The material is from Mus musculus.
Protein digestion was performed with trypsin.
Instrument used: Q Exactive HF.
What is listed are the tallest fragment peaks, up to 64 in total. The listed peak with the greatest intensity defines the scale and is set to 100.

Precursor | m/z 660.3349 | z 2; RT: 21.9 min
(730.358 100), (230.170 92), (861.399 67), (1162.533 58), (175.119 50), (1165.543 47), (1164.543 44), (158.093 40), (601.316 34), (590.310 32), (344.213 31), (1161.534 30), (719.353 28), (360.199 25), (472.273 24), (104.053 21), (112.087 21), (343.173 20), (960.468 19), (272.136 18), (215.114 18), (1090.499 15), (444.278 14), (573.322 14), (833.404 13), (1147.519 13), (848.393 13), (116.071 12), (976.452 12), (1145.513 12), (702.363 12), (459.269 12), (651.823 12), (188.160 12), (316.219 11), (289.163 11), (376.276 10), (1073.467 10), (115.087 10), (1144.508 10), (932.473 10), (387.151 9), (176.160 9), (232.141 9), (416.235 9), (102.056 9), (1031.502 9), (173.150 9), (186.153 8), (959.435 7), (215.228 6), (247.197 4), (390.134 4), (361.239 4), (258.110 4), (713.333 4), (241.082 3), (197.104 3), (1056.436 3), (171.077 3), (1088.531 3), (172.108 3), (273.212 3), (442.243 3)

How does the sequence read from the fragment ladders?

Charge 2+ and m/z 660.3349 put the neutral mass of the precursor at 1318.655 Da.

y series | from C-terminus | start H2O + H+ (19.018):
y1 175.119: +156.101 = R
y2 232.141: +57.022 = G
y3 289.163: +57.022 = G
y4 360.199: +71.036 = A
y5 459.269: +99.070 = V
y6 590.310: +131.041 = M
y7 719.353: +129.043 = E
y8 848.393: +129.040 = E
y9 976.452: +128.059 = Q
Interval from the last y ion to the full peptide (MH+): 343.21 = N with the terminal +229.16

b ladder, starting at 1.007 for a proton, read from the N-terminus:
b1 344.213: +343.206 = N with the terminal +229.16
b2 472.273: +128.060 = Q
b3 601.316: +129.043 = E
b4 730.358: +129.042 = E
b5 861.399: +131.041 = M
b6 960.468: +99.069 = V
b7 1031.502: +71.034 = A
b8 1088.531: +57.029 = G
Final b -> MH+ less water: 213.12 = perhaps G + R, or N + V (order unknown)

Peptide: (tmt)-NQEEMVAGGR | calculated mass: 1318.650 Da.

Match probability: 99%
Fragment ions: imm(E) = 102.056 | imm(M) = 104.053 | imm(R-NH3) = 112.087 | y1-NH3 = 158.093 | y1 = 175.119 | y2-NH3 = 215.114 | intact tag = 230.170 | y2 = 232.141 | internal-QE = 258.110 | y3-NH3 = 272.136 | y3 = 289.163 | a1 = 316.219 | y4-NH3 = 343.173 | b1 = 344.213 | y4 = 360.199 | internal-QEE = 387.151 | internal-EEM = 390.134 | y5-NH3 = 442.243 | a2 = 444.278 | y5 = 459.269 | b2 = 472.273 | a3 = 573.322 | y6 = 590.310 | b3 = 601.316 | precursor-NH3++ = 651.823 | a4 = 702.363 | b4-NH3 = 713.333 | y7 = 719.353 | b4 = 730.358 | a5 = 833.404 | y8 = 848.393 | b5 = 861.399 | a6 = 932.473 | y9-NH3 = 959.435 | b6 = 960.468 | y9 = 976.452 | b7 = 1031.502 | b8 = 1088.531